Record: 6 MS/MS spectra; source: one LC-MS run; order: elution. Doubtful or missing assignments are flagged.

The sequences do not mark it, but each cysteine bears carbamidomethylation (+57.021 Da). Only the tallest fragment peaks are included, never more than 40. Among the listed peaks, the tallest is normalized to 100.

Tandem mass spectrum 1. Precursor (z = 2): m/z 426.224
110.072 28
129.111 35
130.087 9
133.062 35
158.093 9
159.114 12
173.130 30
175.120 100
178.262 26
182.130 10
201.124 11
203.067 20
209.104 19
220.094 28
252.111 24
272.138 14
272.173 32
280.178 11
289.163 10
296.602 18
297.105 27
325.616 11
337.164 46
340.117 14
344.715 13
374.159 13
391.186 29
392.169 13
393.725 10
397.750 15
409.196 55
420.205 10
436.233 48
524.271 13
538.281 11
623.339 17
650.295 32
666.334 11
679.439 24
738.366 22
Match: AHQVPVSN - almost certain
Fragment annotation: 133.062 y1 | 220.094 y2 | 209.104 b2 | 337.164 b3 | 436.233 b4 | 203.067 y2-NH3 | 110.072 imm. H

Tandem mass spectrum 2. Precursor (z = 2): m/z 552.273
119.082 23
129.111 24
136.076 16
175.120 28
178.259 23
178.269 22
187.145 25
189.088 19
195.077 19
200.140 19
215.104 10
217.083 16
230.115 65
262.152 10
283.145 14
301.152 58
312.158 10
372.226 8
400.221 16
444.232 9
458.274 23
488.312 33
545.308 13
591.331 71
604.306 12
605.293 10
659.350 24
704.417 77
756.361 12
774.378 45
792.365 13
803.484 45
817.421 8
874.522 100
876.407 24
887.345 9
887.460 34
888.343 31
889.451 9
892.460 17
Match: VDAN[Deamidated]VQDVSR - less likely or VDANVQ[Deamidated]DVSR - less likely
The peaks do not settle the modification site.
Fragment annotation under the best match: 175.120 y1 | 262.152 y2 | 604.306 y5 | 215.104 b2

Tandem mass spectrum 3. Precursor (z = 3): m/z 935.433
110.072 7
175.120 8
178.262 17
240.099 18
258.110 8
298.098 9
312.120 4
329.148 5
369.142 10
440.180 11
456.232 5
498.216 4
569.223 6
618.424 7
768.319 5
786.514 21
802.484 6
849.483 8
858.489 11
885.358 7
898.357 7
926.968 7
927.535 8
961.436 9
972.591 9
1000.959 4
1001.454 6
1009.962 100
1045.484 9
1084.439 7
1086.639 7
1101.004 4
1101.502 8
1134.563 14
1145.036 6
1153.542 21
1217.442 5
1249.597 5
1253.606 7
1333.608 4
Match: HCTVPTVAVLGNHDHESGQVDDVCR with an M+2 precursor - less likely
Fragment annotation: 175.120 y1 | 298.098 b2 | 498.216 b4 | 768.319 y13-H2O(2+) | 1045.484 y19-NH3(2+) | 110.072 imm. H

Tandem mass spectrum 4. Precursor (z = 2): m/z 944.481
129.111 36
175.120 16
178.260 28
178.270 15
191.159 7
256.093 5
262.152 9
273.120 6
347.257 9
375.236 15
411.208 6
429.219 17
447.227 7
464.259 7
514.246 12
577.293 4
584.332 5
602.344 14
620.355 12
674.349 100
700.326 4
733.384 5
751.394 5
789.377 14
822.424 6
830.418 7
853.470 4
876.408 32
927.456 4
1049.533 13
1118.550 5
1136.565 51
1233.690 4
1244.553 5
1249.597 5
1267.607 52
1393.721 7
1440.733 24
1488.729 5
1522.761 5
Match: IASQGGGEN[Deamidated]AEQSAVTLVR - less likely or IASQGGGENAEQ[Deamidated]SAVTLVR - less likely
The peaks do not settle the modification site.
Fragment annotation under the best match: 175.120 y1 | 1488.729 y15 | 700.326 b8

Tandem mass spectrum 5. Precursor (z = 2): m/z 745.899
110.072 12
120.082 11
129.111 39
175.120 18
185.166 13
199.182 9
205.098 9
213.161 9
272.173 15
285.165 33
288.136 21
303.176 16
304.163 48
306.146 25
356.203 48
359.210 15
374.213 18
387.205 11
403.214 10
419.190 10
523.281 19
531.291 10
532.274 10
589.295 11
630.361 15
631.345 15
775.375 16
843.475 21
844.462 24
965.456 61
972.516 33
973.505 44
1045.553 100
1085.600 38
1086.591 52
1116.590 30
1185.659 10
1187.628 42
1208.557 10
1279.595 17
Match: FGTVLENVVLN[Deamidated]ER - almost certain
Fragment annotation: 175.120 y1 | 304.163 y2 | 419.190 y3 | 532.274 y4 | 631.345 y5 | 844.462 y7 | 973.505 y8 | 1086.591 y9 | 1185.659 y10 | 205.098 b2 | 306.146 b3 | 1187.628 b11 | 288.136 b3-H2O | 387.205 b4-H2O | 120.082 imm. F

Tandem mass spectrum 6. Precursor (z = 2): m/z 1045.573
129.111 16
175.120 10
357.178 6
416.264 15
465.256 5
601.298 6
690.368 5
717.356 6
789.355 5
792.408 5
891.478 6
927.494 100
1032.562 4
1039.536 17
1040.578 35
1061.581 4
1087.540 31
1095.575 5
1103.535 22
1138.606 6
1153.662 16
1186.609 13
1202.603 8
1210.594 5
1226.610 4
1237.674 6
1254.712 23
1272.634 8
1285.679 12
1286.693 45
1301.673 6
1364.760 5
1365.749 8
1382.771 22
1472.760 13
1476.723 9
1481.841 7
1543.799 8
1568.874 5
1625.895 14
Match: GLIDAAAALQHLTGEPNLER with an M+1 precursor - about even
Fragment annotation: 175.120 y1 | 1061.581 b11

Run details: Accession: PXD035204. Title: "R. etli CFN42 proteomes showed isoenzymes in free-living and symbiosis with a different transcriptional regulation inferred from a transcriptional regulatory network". The sample is from Rhizobium etli CFN 42. Comparative proteomics of Rhizobium etli CFN42 grown free-living for 6 h in ammonium-succinate minimal medium versus bacteroids isolated from Phaseolus vulgaris nodules at 18 days post-inoculation. Protein profiles were used to identify condition-specific isoenzymes and to infer transcriptional regulatory networks for each state. Sample details: strain: CFN42; material: bacteroids from root nodules; setting: symbiosis with Phaseolus vulgaris; time: 18 days post-inoculation. Protein cleavage by trypsin. For these measurements the instrument was LTQ and fragmentation was done by HCD.